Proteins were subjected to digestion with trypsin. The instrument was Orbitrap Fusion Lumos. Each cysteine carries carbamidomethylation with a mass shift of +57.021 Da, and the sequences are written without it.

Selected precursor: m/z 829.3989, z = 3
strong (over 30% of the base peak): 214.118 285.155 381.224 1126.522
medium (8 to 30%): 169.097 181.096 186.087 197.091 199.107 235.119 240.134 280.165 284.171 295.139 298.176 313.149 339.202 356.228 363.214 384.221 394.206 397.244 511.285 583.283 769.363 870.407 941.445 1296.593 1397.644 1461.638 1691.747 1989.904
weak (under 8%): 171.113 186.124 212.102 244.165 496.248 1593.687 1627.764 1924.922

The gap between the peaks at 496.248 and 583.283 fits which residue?
The peaks are 87.035 apart, matching serine (S) with residue mass 87.032.

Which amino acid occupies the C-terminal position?
That is lysine (K).

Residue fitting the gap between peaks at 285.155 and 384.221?
Measured gap 99.066 versus residue mass 99.068: a match to valine (V).

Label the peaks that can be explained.
284.171 y2 +HK; 381.224 y3 +P; 496.248 y4 +D; 583.283 y5 +S; 769.363 y6 +W; 870.407 y7 +T; 941.445 y8 +A; 1126.522 y10 +GQ; 1461.638 y13 +TSM(ox); 1691.747 y15 +VM; 214.118 b2 +VN; 285.155 b3 +A; 384.221 b4 +V; 363.214 y3-H2O; 1296.593 y12-CH4SO; 1397.644 y13-CH4SO; 1924.922 y18-CH4SO; 197.091 b2-NH3; 186.124 a2; 356.228 a4; 171.113 internal-AV; 181.096 internal-PT-H2O; 186.087 internal-NA; 199.107 internal-PT; 212.102 internal-NP; 235.119 internal-PH; 280.165 internal-PTV-H2O; 295.139 internal-NPT-H2O; 298.176 internal-PTV; 313.149 internal-NPT; 397.244 internal-PTVV

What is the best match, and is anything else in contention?
  VNAVNPTVVMTSM(ox)GQATWSDPHK (90%)
  VNAVNPTVVM(ox)TSMGQATWSDPHK (5%)
The peaks do not settle the modification site.

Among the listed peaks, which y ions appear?
y2, y3, y4, y5, y6, y7, y8, y10, y13 and y15.